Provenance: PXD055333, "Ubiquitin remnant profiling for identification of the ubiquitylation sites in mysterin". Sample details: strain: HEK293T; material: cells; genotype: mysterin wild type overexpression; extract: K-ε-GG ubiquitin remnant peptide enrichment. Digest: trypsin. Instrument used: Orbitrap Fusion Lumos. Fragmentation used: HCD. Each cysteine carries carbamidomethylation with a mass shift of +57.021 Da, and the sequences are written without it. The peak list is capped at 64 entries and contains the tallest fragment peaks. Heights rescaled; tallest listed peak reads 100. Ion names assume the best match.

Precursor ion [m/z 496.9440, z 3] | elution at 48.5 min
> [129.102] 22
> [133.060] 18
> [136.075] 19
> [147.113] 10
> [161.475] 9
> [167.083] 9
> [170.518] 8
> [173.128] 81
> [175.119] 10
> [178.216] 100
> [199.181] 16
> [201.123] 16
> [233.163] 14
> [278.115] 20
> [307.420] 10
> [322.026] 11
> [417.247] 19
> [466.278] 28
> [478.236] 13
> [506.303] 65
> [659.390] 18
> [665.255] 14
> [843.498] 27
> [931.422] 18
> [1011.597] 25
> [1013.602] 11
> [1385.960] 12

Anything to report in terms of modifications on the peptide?
Yes. Modification entry: a diglycine remnant of ubiquitin on K9.

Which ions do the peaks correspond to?
* 147.113 = y1+
* 417.247 = y4+
* 659.390 = y5+
* 843.498 = y7+
* 1011.597 = y9+
* 506.303 = y9++
* 201.123 = b2+
* 478.236 = b4+
* 129.102 = y1-H2O+
* 173.128 = a2+
* 278.115 = YN internal
* 136.075 = imm(Y)

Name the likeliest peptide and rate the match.
TVYNPAALK[GG]AAQK
How sure: 0.99
Other possibilities: none

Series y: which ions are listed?
y1, y4, y5, y7 and y9.